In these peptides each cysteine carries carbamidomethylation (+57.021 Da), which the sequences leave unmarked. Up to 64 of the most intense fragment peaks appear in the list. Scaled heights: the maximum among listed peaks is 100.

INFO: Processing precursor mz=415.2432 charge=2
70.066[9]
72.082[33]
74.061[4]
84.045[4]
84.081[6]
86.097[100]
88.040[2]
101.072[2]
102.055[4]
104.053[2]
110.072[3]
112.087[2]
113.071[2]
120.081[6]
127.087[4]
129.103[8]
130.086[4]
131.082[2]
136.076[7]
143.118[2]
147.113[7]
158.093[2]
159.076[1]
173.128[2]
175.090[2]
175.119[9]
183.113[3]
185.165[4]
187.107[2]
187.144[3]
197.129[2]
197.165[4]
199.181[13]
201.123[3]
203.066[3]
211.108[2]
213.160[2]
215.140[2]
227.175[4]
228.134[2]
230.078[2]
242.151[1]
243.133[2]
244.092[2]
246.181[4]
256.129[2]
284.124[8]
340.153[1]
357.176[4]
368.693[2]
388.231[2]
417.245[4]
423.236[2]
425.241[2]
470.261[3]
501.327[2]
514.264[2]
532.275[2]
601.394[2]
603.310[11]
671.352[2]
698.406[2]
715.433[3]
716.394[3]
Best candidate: LLADLER
Confidence in the match: 98%
Runners-up: nothing close
Modifications: none | Formula: C36H64N10O12 | Calculated mass: 828.4705 Da | Bond coverage: 5 of 6 | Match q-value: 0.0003 | Protein match: Extensin-like protein (MXAN_0636, Q1DEL9) | Position in protein: 282-288 | Organism: Myxococcus xanthus | Observed mass: 828.472 Da | Order not fixed by the main ion series: L5-E6
Annotated peaks: 86.097 immonium L/I | 199.181 a2 | 603.310 y5 | 175.119 y1 | 417.245 y3 | 102.055 immonium E | 84.045 immonium E-H2O | 227.175 b2 | 716.394 y6 | 215.140 internal LE-CO | 158.093 y1-NH3 | 243.133 internal LE | 514.264 y4-H2O | 112.087 immonium R-NH3 | 88.040 immonium D | 532.275 y4
Looks chimeric with: LNELIVK, charge 2, m/z 414.76; its peaks: 147.113 y1 | 228.134 b2 | 246.181 y2 | 357.176 b3 | 470.261 b4 | 601.394 y5 | 715.433 y6

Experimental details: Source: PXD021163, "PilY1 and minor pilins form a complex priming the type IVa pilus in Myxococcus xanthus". Species: Myxococcus xanthus DK 1622. Sample conditions: strain: DK1622 derivative. Peptides were produced with trypsin as the protease. Spectra were acquired on Q Exactive.